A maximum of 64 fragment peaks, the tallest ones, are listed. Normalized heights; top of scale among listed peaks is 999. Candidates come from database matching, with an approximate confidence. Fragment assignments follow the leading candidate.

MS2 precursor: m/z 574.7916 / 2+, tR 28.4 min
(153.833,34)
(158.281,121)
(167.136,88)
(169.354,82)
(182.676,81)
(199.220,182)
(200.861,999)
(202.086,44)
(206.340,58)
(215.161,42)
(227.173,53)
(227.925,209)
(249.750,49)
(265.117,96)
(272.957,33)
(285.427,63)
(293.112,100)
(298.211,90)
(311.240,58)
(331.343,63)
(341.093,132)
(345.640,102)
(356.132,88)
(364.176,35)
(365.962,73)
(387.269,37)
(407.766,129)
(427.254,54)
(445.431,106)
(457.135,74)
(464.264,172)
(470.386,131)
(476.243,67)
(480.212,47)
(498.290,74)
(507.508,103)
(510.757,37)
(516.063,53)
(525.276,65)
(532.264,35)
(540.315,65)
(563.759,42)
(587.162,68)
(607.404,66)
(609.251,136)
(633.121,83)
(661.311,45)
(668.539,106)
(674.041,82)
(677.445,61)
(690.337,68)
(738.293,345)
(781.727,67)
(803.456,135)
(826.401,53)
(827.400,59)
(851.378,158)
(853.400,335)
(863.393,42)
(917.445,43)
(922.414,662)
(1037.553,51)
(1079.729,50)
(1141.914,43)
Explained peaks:
- 480.21: y4
- 609.25: y5 +Q(+0.98)
- 738.29: y6 +E
- 851.38: y7 +L
- 922.41: y8 +A
- 227.17: b2 +LI
- 298.21: b3 +A
- 427.25: internal-IALE
Interpretation: LIALEQ(+0.98)DM(+15.99)AK
Estimated confidence: very high
Other possibilities: none
Modifications: deamidation on Q6 and oxidation on M8 | Molecular formula: C49H85N11O18S | Backbone bonds with an ion: 5 of 9 | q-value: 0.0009 | Neutral mass: 1147.569 Da

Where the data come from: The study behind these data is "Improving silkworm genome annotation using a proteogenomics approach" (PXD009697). Sample species: Bombyx mori. Proteolytic enzyme: trypsin. Analysis was carried out on LTQ Orbitrap.